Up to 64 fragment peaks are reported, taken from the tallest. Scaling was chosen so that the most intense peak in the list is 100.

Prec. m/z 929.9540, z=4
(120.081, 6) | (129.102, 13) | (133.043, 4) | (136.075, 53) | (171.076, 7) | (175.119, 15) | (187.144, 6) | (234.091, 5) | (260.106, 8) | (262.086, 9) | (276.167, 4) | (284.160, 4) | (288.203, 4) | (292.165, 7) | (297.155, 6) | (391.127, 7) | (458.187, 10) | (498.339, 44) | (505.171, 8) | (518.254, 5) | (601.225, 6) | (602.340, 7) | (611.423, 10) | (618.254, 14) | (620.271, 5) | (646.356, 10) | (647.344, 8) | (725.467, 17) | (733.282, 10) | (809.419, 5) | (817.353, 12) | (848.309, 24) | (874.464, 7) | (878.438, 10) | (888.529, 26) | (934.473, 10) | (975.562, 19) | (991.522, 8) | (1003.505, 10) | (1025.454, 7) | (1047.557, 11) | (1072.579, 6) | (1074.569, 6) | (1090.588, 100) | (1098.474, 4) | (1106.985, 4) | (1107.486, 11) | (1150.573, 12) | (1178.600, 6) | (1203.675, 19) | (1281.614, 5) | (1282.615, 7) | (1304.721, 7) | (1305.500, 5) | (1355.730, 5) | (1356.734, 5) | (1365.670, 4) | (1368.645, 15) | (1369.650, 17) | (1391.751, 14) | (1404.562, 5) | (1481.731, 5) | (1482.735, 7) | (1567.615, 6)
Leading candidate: C(+57.02)TENLDDPSSADVYKPSLGYISTLN(+0.98)SYNLPILR - 99%
Modified residues: carbamidomethylation on C1 and deamidation on N25 | Formula: C163H254N40O57S | Error: -1.6 ppm | Explained intensity: 66% | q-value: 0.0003 | Neutral mass: 3715.787 Da | Order taken from the database: C1-T2, P8-D12, K15-G19, P30-I31
Fragment matches: a1 (133.043); immonium Y (136.075); y1 (175.119); a2 (234.091); b2 (262.086); y2 (288.203); int(YK) (292.165); b3 (391.127); int(NLDD) (458.187); y4 (498.339); b4 (505.171); b5-17 (601.225); y10^2 (602.340); y5 (611.423); b5 (618.254); y6 (725.467); b6 (733.282); b7 (848.309); y7 (888.529); y8 (975.562); b19^2 (1025.454); y9-18 (1072.579); y9 (1090.588); b20-17^2 (1098.474); b20^2 (1106.985); b20^2 13C (1107.486); y10 (1203.675); y11 (1304.721); b12 (1305.500); y12 (1391.751); b13 (1404.562); b14 (1567.615)

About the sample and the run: Sample conditions: organism: Brassica napus; material: rapeseed protein isolate; extract: alkaline extraction, acid precipitation, soluble at pH 7.2, ultrafiltration 3 kDa. The digestion used trypsin. The instrument was Orbitrap Exploris 480, and the fragmentation method was HCD.